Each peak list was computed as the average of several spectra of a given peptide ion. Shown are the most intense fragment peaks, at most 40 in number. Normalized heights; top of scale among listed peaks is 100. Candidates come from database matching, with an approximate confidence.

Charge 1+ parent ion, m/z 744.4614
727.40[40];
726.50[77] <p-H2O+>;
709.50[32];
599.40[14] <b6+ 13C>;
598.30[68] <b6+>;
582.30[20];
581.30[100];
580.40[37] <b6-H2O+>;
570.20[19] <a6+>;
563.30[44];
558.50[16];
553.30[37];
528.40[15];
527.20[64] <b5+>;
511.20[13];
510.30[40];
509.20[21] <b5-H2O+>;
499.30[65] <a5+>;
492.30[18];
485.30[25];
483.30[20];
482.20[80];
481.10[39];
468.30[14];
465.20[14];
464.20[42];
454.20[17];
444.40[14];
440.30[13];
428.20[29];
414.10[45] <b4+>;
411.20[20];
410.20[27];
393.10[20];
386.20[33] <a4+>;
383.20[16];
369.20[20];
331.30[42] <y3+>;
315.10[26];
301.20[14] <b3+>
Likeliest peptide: VSNILAK (0.99)
Elemental formula: C33H61N9O10
Source protein: Glycine--tRNA ligase beta subunit (glyS, P00961)
Position in protein: 586-592

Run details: Source organism: Escherichia coli. Fragmentation | CID. Fragments were measured at unit resolution, so match them within 0.5 m/z.